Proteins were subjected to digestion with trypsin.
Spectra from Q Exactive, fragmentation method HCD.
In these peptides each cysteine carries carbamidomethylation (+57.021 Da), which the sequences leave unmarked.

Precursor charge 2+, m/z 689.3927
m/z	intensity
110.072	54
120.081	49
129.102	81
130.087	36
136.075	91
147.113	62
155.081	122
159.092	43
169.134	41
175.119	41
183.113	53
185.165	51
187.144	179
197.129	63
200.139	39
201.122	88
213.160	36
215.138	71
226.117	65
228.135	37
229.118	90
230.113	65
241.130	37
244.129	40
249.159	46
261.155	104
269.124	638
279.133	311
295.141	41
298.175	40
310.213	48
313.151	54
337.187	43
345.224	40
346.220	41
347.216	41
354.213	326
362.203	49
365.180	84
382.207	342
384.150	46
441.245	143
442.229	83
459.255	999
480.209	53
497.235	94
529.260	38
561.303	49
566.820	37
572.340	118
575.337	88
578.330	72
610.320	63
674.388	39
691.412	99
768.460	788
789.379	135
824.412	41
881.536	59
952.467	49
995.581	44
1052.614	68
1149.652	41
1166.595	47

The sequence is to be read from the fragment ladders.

For the precursor at m/z 689.3927 in charge state 2+, the neutral mass is 1376.771 Da.

Here is the y series, read from the C-terminus and starting from water plus a proton (19.018):
y1 147.113: +128.095 = K
y2 261.155: +114.042 = N
y3 362.203: +101.048 = T
y4 459.255: +97.052 = P
y5 572.340: +113.085 = L/I
y7 768.460: +196.120 = a gap consistent with P + V
y8 881.536: +113.076 = L/I
y9 995.581: +114.045 = N
y10 1052.614: +57.033 = G
y11 1149.652: +97.038 = P
Taking the last y ion from MH+ leaves 228.13 = a gap consistent with D + L/I, or E + V

The b ladder begins at 1.007 (a proton) and is read from the N-terminus:
b2 229.118: +228.111 = a gap consistent with D + L/I, or E + V, or M + P
b ion 497.235: +268.117 = a gap consistent with H + M
b ion 610.320: +113.085 = L/I

What the steps support is [228.111]PGNL[196.120]LPTNK; they leave the rest open. L is written for L/I.

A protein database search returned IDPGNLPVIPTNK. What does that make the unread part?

- ID: calculated 228.111, observed 228.111
- PV: calculated 196.121, observed 196.120
The peptide's calculated mass is 1376.766 Da.

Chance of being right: 0.99
Peak assignments:
y4	459.255
y7	768.460
int PGN	269.124
int PGNL	382.207
y4-H2O	441.245
int PG	155.081
y5	572.340
y2	261.155
b5	497.235
b2	229.118
y11²⁺	575.337
a2	201.122
b4-H2O	365.180
y4-NH3	442.229
y1-H2O	129.102
int PGNLPV	578.330
y10	1052.614
int PV	197.129
b6	610.320
y1	147.113
y8	881.536
int PTN	313.151
b5-NH3	480.209
int VI-CO	185.165
y3	362.203
int LPV	310.213
int DPGN	384.150
y9	995.581
int PV-CO	169.134
int PTN-H2O	295.141
y11	1149.652
a3	298.175
y2-NH3	244.129
int NL-CO	200.139
y11-NH3²⁺	566.820
int NL	228.135
int VI	213.160
y1-NH3	130.087